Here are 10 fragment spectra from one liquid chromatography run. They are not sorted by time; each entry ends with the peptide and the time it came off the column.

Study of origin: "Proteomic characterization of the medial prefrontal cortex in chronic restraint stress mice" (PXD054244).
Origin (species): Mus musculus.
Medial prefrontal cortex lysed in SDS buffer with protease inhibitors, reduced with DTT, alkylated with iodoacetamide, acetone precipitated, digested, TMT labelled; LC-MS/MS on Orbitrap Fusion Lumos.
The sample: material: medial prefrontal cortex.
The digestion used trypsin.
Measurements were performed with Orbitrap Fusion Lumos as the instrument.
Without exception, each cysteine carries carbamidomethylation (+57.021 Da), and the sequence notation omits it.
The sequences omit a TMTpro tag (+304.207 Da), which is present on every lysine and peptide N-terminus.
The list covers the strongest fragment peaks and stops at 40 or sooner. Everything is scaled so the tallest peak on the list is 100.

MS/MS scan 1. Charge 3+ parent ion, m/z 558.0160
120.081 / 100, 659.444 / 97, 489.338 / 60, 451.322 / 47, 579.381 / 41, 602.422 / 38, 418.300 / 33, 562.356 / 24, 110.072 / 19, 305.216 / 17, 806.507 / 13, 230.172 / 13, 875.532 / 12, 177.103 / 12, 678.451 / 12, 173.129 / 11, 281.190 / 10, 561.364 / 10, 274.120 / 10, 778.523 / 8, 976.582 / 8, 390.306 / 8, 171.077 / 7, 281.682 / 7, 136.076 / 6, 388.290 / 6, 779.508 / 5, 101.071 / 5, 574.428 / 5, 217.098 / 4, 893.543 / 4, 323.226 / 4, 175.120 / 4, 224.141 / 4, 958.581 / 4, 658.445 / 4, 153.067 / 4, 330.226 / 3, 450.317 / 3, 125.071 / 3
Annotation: 451.32 = y1 +K | 579.38 = y2 +Q | 678.45 = y3 +V | 418.30 = b1 +L | 489.34 = b2 +A | 602.42 = b3 +I | 659.44 = b4 +G | 806.51 = b5 +F | 893.54 = b6 +S | 562.36 = y2-NH3 | 281.68 = y2-NH3++ | 875.53 = b6-H2O | 976.58 = b7-H2O | 390.31 = a1 | 574.43 = a3 | 778.52 = a5 | 101.07 = imm Q | 120.08 = imm F | 305.22 = tag ion
Top candidate: LAIGFSTVQK (confident)
Elution time: 44.0 minutes

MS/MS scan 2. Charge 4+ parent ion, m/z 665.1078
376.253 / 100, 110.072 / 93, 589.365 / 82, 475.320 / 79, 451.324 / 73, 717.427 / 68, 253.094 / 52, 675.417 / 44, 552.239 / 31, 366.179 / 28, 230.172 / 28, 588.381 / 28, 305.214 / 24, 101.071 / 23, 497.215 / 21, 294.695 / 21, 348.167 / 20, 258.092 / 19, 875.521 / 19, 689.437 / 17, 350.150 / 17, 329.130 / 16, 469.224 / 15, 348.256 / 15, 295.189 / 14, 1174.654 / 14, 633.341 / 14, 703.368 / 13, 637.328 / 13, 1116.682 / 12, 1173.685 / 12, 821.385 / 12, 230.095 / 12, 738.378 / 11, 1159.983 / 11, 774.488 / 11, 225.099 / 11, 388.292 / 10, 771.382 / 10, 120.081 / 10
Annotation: 451.32 = y1 +K | 588.38 = y2 +H | 294.70 = y2++ | 675.42 = y3 +S | 774.49 = y4 +V | 875.52 = y5 +T | 1116.68 = y7 +IQ | 376.25 = b1 +A | 475.32 = b2 +V | 589.37 = b3 +N | 717.43 = b4 +Q | 771.38 = b11++ | 348.26 = a1 | 225.10 = internal SH | 230.10 = internal PC-CO | 253.09 = internal DH | 258.09 = internal PC | 329.13 = internal PCA | 350.15 = internal PDH | 497.22 = internal PDHF | 101.07 = imm Q | 110.07 = imm H | 120.08 = imm F | 305.21 = tag ion
Top candidate: AVNQPCAPDHFIQTVSHK (fairly confident)
Elution time: 33.1 minutes

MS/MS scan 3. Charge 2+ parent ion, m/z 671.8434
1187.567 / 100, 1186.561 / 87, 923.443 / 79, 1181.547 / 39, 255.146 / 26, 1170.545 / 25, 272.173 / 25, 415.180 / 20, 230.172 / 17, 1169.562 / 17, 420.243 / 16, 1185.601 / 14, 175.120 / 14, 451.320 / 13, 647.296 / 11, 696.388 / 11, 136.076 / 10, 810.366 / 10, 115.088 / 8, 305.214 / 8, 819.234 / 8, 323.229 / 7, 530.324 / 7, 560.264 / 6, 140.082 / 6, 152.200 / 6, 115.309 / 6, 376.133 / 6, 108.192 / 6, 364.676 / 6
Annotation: 175.12 = y1 +R | 272.17 = y2 +P | 560.26 = y4 +QC | 647.30 = y5 +S | 810.37 = y6 +Y | 923.44 = y7 +L | 420.24 = b1 +D | 696.39 = b3 +LY | 255.15 = y2-NH3 | 415.18 = y3-NH3 | 376.13 = internal SQC | 136.08 = imm Y | 305.21 = tag ion
Top candidate: DLYSQCPR (confident)
Elution time: 25.6 minutes

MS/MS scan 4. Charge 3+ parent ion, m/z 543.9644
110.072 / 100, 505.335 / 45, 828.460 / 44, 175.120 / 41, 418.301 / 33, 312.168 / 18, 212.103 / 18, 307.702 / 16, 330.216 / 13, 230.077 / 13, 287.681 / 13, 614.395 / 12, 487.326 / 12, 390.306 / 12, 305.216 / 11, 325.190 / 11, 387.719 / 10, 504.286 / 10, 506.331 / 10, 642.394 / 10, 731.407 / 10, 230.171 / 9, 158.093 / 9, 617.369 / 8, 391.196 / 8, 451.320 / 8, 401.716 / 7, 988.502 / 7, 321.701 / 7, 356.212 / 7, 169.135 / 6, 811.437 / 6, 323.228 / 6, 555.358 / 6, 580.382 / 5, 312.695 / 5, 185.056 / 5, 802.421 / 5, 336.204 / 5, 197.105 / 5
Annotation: 175.12 = y1 +R | 391.20 = y3 +TD | 504.29 = y4 +L | 617.37 = y5 +I | 731.41 = y6 +N | 828.46 = y7 +P | 988.50 = y8 +C | 418.30 = b1 +I | 505.34 = b2 +S | 642.39 = b3 +H | 321.70 = b3++ | 802.42 = b4 +C | 401.72 = b4++ | 158.09 = y1-NH3 | 811.44 = y7-NH3 | 487.33 = b2-H2O | 312.70 = b3-H2O++ | 390.31 = a1 | 614.40 = a3 | 212.10 = internal PN | 325.19 = internal PNI | 110.07 = imm H | 305.22 = tag ion
Top candidate: ISHCPNILTDR (confident)
Elution time: 29.0 minutes

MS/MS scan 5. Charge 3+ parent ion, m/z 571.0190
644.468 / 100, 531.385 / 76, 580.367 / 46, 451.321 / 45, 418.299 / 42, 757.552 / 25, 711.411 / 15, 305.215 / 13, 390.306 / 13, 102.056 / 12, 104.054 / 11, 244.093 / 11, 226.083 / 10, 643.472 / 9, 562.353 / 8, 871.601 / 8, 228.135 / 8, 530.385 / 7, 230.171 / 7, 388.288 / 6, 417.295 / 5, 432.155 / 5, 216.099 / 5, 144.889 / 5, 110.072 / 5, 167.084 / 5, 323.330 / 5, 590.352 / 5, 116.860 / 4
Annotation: 451.32 = y1 +K | 580.37 = y2 +E | 711.41 = y3 +M | 418.30 = b1 +I | 531.39 = b2 +L | 644.47 = b3 +L | 757.55 = b4 +L | 871.60 = b5 +N | 562.35 = y2-H2O | 390.31 = a1 | 216.10 = internal NE-CO | 226.08 = internal NE-H2O | 228.14 = internal LN | 244.09 = internal NE | 102.06 = imm E | 104.05 = imm M | 305.22 = tag ion
Top candidate: ILLLNEMEK (confident)
Elution time: 52.2 minutes

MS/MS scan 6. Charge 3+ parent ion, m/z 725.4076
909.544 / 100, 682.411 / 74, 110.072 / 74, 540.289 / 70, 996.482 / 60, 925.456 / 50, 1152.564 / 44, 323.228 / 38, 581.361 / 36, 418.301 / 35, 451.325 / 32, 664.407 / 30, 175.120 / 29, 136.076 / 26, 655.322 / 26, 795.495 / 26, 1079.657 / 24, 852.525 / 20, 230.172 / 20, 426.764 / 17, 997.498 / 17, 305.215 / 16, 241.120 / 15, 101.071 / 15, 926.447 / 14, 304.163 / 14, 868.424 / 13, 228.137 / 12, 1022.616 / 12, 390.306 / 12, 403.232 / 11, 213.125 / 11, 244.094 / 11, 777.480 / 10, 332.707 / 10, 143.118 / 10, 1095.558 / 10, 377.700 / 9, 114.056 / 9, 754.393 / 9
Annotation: 175.12 = y1 +R | 304.16 = y2 +E | 403.23 = y3 +V | 540.29 = y4 +H | 655.32 = y5 +D | 754.39 = y6 +V | 377.70 = y6++ | 868.42 = y7 +N | 925.46 = y8 +G | 996.48 = y9 +A | 1095.56 = y10 +V | 1152.56 = y11 +G | 418.30 = b1 +I | 581.36 = b2 +Y | 682.41 = b3 +T | 795.50 = b4 +L | 852.53 = b5 +G | 909.54 = b6 +G | 1022.62 = b7 +L | 1079.66 = b8 +G | 664.41 = b3-H2O | 777.48 = b4-H2O | 390.31 = a1 | 228.14 = internal LGG | 110.07 = imm H | 136.08 = imm Y | 305.22 = tag ion
Top candidate: IYTLGGLGVAGNVDHVER (confident)
Elution time: 42.2 minutes

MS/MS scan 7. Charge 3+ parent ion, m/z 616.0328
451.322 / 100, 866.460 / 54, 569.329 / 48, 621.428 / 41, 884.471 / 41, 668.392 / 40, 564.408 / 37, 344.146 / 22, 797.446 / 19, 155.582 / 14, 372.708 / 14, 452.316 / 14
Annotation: 451.32 = y1 +K | 564.41 = y2 +I | 621.43 = y3 +G | 569.33 = b2 +TY | 668.39 = b3 +V | 797.45 = b4 +E | 884.47 = b5 +S | 866.46 = b5-H2O
Top candidate: TYVESVLEGIK (confident)
Elution time: 53.2 minutes

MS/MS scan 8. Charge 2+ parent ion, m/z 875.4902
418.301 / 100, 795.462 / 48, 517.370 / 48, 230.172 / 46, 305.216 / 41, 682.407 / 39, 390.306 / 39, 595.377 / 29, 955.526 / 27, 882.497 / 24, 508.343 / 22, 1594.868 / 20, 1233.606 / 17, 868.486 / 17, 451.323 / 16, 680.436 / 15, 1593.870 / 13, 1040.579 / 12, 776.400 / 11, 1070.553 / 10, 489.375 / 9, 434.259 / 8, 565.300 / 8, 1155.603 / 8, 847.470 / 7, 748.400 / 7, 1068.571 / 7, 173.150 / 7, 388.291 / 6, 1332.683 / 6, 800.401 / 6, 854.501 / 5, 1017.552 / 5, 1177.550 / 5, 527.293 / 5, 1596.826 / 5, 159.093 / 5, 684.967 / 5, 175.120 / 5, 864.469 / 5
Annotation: 451.32 = y1 +K | 508.34 = y2 +G | 595.38 = y3 +S | 682.41 = y4 +S | 868.49 = y5 +W | 955.53 = y6 +S | 1070.55 = y7 +D | 1233.61 = y8 +Y | 1332.68 = y9 +V | 418.30 = b1 +L | 517.37 = b2 +V | 680.44 = b3 +Y | 795.46 = b4 +D | 882.50 = b5 +S | 1068.57 = b6 +W | 1155.60 = b7 +S | 864.47 = b5-H2O | 390.31 = a1 | 489.38 = a2 | 854.50 = a5 | 1040.58 = a6 | 159.09 = imm W | 305.22 = tag ion
Top candidate: LVYDSWSSGK (confident)
Elution time: 42.8 minutes

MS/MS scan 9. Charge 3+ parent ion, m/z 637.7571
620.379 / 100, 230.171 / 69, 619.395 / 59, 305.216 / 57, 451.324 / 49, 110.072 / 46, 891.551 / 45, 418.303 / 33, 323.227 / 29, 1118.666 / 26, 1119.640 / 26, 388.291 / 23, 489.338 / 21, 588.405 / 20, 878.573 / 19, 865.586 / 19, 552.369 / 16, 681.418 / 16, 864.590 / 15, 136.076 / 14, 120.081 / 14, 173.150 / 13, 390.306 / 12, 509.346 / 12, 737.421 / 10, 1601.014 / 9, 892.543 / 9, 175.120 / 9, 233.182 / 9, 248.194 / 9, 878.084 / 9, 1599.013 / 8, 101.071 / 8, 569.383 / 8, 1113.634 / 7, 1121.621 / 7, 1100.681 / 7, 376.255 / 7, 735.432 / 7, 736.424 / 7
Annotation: 451.32 = y1 +K | 552.37 = y2 +T | 681.42 = y3 +E | 891.55 = y5 +PI | 418.30 = b1 +L | 489.34 = b2 +A | 588.41 = b3 +V | 390.31 = a1 | 305.22 = tag ion
Top candidate: LAVKPIETK (confident)
Elution time: 33.4 minutes

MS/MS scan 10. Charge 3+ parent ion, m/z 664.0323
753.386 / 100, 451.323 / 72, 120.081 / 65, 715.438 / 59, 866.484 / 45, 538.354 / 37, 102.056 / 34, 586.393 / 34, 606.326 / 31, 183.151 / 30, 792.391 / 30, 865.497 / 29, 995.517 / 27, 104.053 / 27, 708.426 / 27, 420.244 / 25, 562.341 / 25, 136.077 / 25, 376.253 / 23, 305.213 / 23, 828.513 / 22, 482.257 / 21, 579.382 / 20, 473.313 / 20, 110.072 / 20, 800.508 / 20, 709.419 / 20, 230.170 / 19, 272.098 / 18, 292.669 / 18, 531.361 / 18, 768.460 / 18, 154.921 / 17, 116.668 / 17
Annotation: 451.32 = y1 +K | 579.38 = y2 +Q | 708.43 = y3 +E | 420.24 = b1 +D | 753.39 = b3 +FW | 866.48 = b4 +L | 102.06 = imm E | 104.05 = imm M | 120.08 = imm F
Top candidate: DFWLMVWEQK (confident)
Elution time: 54.0 minutes